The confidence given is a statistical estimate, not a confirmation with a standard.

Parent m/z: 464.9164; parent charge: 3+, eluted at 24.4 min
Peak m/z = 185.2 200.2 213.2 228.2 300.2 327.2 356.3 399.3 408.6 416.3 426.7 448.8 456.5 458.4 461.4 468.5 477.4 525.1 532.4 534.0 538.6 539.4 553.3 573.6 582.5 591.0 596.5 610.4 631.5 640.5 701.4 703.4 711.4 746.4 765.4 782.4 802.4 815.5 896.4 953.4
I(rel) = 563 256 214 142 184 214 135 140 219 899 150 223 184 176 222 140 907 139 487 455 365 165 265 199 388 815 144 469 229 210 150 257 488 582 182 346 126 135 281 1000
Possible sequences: unidentified
Observed mass: 1391.727 Da

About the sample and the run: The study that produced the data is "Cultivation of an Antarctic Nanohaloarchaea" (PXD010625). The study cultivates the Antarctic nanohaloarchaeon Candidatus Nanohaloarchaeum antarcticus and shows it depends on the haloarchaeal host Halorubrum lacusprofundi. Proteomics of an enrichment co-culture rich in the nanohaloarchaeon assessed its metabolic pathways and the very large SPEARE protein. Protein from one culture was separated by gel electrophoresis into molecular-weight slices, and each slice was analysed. Sample details: run type: fraction series; organism: Candidatus Nanohaloarchaeum antarcticus with Halorubrum lacusprofundi (enrichment co-culture); material: cells (whole cell protein extract); extract: SDS-PAGE gel slice, in-gel trypsin digest; fraction: gel slice below 52 kDa. The digestion used trypsin. Acquisition instrument: Orbitrap Fusion Lumos. Fragment masses are of low resolution, good to about 0.5 m/z.